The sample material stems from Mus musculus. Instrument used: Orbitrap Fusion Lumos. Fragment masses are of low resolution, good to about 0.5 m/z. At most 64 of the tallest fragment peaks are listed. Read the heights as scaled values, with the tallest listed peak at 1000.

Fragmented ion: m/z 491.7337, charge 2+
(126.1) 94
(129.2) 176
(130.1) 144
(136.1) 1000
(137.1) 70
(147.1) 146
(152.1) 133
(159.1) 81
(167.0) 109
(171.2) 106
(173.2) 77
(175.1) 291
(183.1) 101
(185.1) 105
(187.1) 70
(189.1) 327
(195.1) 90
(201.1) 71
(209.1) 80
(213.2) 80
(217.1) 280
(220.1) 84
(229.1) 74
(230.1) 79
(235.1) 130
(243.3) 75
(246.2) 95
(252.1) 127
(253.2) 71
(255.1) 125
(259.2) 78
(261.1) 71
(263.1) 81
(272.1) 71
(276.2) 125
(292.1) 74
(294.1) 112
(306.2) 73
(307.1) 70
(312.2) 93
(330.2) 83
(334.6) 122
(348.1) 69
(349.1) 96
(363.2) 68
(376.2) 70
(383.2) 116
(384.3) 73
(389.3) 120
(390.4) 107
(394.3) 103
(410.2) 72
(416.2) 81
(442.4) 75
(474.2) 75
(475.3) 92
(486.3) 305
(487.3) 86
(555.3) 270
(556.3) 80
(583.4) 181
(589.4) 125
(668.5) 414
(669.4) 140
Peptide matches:
1. SELS[Phospho]PITR (confident, 99%)
Modified residues: phosphorylation on S4 | Share of listed intensity explained: 32% | Source protein: Adenomatous polyposis coli protein (Apc, Q61315) | Measured neutral mass: 981.453 Da | Stretches of unproven order: S1-E2
Matched peaks:
175.1 → y1
189.1 → a2
217.1 → b2
259.2 → y2-17
276.2 → y2
312.2 → b3-18
330.2 → b3
389.3 → y3
486.3 → y4
487.3 → y4 isotope
555.3 → y5-98
556.3 → y5-98 isotope
668.5 → y6-98
669.4 → y6-98 isotope